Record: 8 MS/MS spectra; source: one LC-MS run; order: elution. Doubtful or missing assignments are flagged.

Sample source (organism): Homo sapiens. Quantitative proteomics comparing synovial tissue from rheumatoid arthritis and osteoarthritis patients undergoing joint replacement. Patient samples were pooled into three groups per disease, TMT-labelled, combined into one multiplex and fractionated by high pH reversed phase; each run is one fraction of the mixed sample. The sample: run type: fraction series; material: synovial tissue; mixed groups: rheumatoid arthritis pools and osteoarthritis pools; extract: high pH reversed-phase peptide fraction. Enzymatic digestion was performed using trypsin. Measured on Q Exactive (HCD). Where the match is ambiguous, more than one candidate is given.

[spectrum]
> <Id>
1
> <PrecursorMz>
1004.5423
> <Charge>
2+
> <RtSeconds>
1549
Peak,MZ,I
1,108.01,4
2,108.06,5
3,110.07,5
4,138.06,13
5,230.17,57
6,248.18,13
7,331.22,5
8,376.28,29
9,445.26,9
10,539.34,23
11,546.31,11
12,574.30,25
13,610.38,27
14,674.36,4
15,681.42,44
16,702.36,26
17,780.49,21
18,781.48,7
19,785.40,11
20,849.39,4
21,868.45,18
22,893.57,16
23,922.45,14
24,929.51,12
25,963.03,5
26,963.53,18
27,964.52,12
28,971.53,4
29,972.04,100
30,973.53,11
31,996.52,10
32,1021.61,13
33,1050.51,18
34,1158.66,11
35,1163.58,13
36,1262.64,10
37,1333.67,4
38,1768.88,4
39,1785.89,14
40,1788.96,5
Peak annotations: 972.04 = parent-CH4SO++; 230.17 = whole tag; 681.42 = y4; 376.28 = y1; 610.38 = y3; 702.36 = b4; 574.30 = b3; 539.34 = y2; 780.49 = y5; 1050.51 = b7-CH4SO; 893.57 = y6; 922.45 = b6-CH4SO; 1021.61 = y7; 785.40 = b5-CH4SO; 546.31 = a3; 445.26 = b2; 110.07 = immonium H; 331.22 = b1; 674.36 = a4; 849.39 = b5
Proposed sequence: [TMT6plex]-TNEQM[Oxidation]HQLVAAYK[TMT6plex] as its M+1 isotope (confident)
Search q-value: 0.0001

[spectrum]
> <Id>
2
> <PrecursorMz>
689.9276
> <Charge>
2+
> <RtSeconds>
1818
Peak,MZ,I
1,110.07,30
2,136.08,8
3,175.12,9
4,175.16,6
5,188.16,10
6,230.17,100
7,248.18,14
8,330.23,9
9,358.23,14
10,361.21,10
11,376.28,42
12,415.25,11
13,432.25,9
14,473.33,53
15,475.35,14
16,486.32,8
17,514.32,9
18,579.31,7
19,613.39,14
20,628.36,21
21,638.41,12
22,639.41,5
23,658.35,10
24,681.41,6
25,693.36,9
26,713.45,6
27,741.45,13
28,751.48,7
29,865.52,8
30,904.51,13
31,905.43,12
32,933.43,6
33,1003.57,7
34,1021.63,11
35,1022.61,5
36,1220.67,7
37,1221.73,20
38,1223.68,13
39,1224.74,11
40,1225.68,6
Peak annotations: 230.17 = whole tag; 376.28 = y1; 628.36 = b4; 358.23 = b1; 475.35 = y2; 741.45 = b5; 904.51 = b6; 638.41 = y3; 1021.63 = y7; 415.25 = b2; 514.32 = b3; 330.23 = a1; 486.32 = a3; 865.52 = y5; 136.08 = immonium Y; 1003.57 = b7; 751.48 = y4; 713.45 = a5; 681.41 = parent-NH3++
Proposed sequence: [TMT6plex]-QGVNLYVK[TMT6plex] (confident)
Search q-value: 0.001
Specificity: one end was not made by the enzyme

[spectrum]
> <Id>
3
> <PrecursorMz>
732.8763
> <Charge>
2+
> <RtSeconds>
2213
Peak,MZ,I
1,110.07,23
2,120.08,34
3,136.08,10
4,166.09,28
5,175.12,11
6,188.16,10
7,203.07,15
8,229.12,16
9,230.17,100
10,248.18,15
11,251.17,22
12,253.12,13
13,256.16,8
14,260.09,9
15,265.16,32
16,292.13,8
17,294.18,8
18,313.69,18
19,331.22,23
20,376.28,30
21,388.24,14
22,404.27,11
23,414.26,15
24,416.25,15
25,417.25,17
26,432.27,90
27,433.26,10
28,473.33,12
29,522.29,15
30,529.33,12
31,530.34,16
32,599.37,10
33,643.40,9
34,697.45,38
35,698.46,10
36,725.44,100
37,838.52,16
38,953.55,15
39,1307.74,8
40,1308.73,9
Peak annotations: 725.44 = b5; 230.17 = whole tag; 432.27 = b2; 697.45 = a5; 120.08 = immonium F; 166.09 = y1; 331.22 = b1; 229.12 = internal LD; 838.52 = b6; 522.29 = internal PPVLD; 203.07 = internal DS; 953.55 = b7; 414.26 = b2-H2O; 253.12 = y2; 404.27 = a2; 260.09 = internal SDG; 294.18 = internal PPV; 292.13 = y3-H2O
Proposed sequence: [TMT6plex]-TTPPVLDSDGSF (confident)
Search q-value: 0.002
Specificity: one end was not made by the enzyme

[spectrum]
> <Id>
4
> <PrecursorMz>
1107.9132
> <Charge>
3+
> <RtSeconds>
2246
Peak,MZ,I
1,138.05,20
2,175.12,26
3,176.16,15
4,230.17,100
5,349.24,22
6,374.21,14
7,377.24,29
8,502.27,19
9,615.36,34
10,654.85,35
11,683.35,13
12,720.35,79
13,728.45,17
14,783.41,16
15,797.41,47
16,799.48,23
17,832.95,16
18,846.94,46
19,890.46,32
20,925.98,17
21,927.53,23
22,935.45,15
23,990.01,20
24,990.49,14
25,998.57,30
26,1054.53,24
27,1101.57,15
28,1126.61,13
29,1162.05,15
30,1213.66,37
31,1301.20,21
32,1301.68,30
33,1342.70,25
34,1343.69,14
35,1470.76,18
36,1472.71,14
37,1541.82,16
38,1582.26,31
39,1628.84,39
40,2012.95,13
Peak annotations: 230.17 = whole tag; 720.35 = b6; 797.41 = b13++; 846.94 = b14++; 1628.84 = y15; 1213.66 = y11; 615.36 = y5; 890.46 = b15++; 998.57 = y9; 377.24 = b1; 175.12 = y1; 1342.70 = y12; 1054.53 = b18++; 799.48 = y7; 927.53 = y8; 349.24 = a1; 1301.20 = y23++; 990.01 = b17++; 502.27 = y4; 1470.76 = y13; 728.45 = y6; 925.98 = b16++; 1541.82 = y14; 935.45 = b9; 1101.57 = parent-H2O+++; 374.21 = y3
Proposed sequence: [TMT6plex]-FGGGGDAGSK[TMT6plex]GPM[Oxidation]VSAQESQAQAILQQAR as its M+1 isotope (likely); [TMT6plex]-FGGGGDAGSK[TMT6plex]GP[Oxidation]MVSAQESQAQAILQQAR as its M+1 isotope (unlikely)
Positional isomers that this scan does not fully resolve.

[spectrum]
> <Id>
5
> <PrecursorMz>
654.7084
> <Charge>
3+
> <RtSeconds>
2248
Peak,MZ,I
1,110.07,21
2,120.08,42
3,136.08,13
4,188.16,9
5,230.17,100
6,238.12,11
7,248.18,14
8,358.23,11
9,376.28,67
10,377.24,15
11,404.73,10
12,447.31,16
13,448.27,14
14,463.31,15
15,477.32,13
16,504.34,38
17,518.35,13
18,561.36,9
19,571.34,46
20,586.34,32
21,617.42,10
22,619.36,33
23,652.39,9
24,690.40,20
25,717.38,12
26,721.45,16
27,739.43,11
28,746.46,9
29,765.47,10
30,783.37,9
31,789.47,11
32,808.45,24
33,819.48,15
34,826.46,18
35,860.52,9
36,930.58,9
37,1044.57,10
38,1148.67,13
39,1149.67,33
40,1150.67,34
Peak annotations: 230.17 = whole tag; 376.28 = y1; 571.34 = b3; 120.08 = immonium F; 504.34 = y3; 619.36 = y4; 808.45 = b6-H2O; 826.46 = b6; 447.31 = y2; 819.48 = y6; 739.43 = b5; 1044.57 = b8
Proposed sequence: [TMT6plex]-VNQPASFAVSLN[Deamidated]GAK[TMT6plex] (confident)
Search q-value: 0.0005

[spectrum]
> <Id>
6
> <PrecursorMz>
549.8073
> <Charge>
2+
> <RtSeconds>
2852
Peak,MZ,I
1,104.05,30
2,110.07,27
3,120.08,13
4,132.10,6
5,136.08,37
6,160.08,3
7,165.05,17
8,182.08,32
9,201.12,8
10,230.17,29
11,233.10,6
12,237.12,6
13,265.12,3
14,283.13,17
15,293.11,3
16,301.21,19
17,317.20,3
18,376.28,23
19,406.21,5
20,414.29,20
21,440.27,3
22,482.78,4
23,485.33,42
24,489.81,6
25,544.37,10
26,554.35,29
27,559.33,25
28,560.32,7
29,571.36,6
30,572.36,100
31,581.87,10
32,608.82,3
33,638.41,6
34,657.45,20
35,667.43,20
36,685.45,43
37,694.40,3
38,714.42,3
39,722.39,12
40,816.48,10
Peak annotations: 572.36 = b4; 685.45 = b5; 485.33 = b3; 136.08 = immonium Y; 182.08 = y1; 104.05 = immonium M; 230.17 = whole tag; 554.35 = b4-H2O; 657.45 = a5; 414.29 = b2; 667.43 = b5-H2O; 301.21 = b1; 283.13 = y2; 544.37 = a4; 201.12 = internal SL; 233.10 = internal MT; 265.12 = y2-H2O
Proposed sequence: [TMT6plex]-ALASLMTY (confident)
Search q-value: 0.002
Specificity: one end was not made by the enzyme

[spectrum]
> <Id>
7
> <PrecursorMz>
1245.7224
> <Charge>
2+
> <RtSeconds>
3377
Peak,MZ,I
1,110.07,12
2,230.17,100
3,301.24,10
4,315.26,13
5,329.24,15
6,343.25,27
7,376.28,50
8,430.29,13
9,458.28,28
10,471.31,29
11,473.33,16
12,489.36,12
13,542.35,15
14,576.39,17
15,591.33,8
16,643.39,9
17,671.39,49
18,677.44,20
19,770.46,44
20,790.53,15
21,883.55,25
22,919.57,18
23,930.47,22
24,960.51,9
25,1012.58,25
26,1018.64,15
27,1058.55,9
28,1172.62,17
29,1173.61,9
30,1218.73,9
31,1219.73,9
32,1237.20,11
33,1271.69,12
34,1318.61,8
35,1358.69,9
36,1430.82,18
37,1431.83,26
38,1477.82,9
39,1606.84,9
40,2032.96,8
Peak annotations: 230.17 = whole tag; 376.28 = y1; 671.39 = b4; 770.46 = b5; 471.31 = b2; 343.25 = b1; 1012.58 = b7; 883.55 = b6; 677.44 = y4; 919.57 = y6; 576.39 = y3; 1172.62 = b8; 542.35 = b3; 1018.64 = y7; 790.53 = y5; 315.26 = a1; 1271.69 = b9; 489.36 = y2
Proposed sequence: [TMT6plex]-LQAEVLEC[Carbamidomethyl]VSLVELTSLK[TMT6plex] as its M+1 isotope (confident)
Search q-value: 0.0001

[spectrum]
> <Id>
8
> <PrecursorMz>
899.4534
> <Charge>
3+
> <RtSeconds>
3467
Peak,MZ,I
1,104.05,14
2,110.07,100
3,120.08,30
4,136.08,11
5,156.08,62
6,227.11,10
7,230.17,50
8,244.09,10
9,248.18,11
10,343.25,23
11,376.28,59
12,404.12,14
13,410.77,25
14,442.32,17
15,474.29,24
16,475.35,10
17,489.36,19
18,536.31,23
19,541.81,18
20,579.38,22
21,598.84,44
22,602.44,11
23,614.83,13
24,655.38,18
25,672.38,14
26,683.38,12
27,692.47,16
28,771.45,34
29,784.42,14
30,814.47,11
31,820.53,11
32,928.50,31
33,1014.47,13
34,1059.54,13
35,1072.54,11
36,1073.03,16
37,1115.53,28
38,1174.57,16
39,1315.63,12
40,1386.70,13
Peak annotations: 110.07 = immonium H; 156.08 = y1; 230.17 = whole tag; 928.50 = b6; 120.08 = immonium F; 474.29 = b2; 343.25 = b1; 104.05 = immonium M; 1059.54 = b7; 1072.54 = b16++; 227.11 = y2
Proposed sequence: [TMT6plex]-IMPLEDMNEFTTHILEVINAH (likely)